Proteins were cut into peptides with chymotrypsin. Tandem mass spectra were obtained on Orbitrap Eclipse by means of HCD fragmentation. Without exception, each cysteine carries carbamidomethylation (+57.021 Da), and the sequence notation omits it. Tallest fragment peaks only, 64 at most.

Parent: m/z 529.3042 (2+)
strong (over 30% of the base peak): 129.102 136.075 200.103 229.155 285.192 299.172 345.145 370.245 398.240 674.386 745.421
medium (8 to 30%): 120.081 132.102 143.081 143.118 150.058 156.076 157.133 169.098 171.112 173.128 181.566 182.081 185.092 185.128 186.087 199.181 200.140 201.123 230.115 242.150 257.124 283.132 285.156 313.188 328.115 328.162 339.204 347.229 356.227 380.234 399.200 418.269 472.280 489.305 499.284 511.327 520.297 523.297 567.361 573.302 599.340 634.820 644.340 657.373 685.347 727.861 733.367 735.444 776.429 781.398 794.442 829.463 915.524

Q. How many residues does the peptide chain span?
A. Peptide length = 12 residues.

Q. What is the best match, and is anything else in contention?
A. AAGLAGQAAKSL
Estimated confidence: 99%

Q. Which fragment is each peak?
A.
y1 132.10
b2 143.08
b3 200.10
y2-H2O 201.12
internal AGL 242.15
internal AGQ 257.12
a4 285.19
internal GLAG 299.17
b4 313.19
internal AGQA 328.16
y3 347.23
y4 418.27
y5-NH3 472.28
y5 489.31
p-H2O^2 520.30
y7 674.39
y8 745.42
y10 915.52

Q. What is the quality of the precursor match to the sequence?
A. Calculated m/z 529.3037 implies an error of +1.0 ppm.

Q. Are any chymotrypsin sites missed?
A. Cleavage did not occur after L4; the total is 1.

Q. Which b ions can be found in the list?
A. b2, b3 and b4.